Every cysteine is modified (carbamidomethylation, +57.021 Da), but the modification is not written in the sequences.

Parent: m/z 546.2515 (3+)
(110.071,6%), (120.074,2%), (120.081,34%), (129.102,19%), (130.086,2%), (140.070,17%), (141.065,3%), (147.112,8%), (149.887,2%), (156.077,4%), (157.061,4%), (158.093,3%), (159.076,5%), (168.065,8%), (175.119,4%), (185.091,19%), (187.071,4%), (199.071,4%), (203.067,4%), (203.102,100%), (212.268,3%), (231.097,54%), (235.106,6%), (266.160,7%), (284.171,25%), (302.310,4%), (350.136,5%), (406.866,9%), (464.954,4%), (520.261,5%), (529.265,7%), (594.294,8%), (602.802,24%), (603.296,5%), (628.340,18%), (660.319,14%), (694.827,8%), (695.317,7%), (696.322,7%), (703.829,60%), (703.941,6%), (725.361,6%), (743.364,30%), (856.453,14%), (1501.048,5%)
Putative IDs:
1. TESDFSNLDSEKHK - very strong, 99%
Mods: none
Theoretical neutral mass: 1635.7376 Da
Precursor error: -3.0 ppm
Share of listed intensity explained: 79%
Protein match: tRNA N(3)-cytidine methyltransferase METTL8, mitochondrial (METTL8, Q9H825)
Species: Homo sapiens
Neutral mass: 1635.733 Da
Order not fixed by the main ion series: T1-E2, S6-N7, S10-K12
Assignments: 110.071 immonium H, 120.081 immonium F, 129.102 y1-H2O, 130.086 y1-NH3, 147.112 y1, 203.067 internal SD, 203.102 a2, 231.097 b2, 235.106 internal FS, 266.160 y2-H2O, 284.171 y2, 350.136 internal SDF, 520.261 y9-H2O(2+), 529.265 y9(2+), 594.294 y10-NH3(2+), 602.802 y10(2+), 628.340 y5, 660.319 y11(2+), 694.827 y12-H2O(2+), 695.317 y12-NH3(2+), 703.829 y12(2+), 725.361 y6-H2O, 743.364 y6, 856.453 y7

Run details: Derived from Homo sapiens. Protease: trypsin. The technique used to fragment the peptides was HCD.